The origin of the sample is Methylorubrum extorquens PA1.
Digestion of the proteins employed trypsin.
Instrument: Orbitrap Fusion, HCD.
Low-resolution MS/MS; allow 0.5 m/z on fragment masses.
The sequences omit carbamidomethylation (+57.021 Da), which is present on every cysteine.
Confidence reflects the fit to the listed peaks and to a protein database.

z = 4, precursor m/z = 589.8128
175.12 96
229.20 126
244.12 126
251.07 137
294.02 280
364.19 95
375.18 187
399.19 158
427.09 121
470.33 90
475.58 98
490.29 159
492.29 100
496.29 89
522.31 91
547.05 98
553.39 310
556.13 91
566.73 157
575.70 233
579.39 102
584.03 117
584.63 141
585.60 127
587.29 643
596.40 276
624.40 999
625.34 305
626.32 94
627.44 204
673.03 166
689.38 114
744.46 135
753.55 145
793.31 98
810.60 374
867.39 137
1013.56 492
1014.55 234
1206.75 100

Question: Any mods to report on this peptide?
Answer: No, nothing to report.

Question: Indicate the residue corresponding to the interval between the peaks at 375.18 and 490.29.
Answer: A gap of 115.11 fits aspartate (D), residue mass 115.03.

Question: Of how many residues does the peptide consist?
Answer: 21 amino acid residues.

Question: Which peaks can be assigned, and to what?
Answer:
ion	m/z
b6+	624.40
y5+	587.29
y9+	1013.56
y14++	810.60
b5+	553.39
b6+ isotope	625.34
y9+ isotope	1014.55
y10++	575.70
y3+	375.18
y4+	490.29
b3+	399.19
y15++	867.39
b8++	427.09
b11+	1206.75
y1+	175.12
b4+	496.29

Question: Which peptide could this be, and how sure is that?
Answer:
  RIEPGALDQLLHPTIDPDAER - 0.99

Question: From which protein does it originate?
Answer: Pyruvate, phosphate dikinase (ppdK, A0A1P8QT29), residues 382 to 402; number of other genes with the same peptide: 1.

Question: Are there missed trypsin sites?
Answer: 1 missed, following R1.

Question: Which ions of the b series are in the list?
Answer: b3, b4, b5, b6, b8 and b11.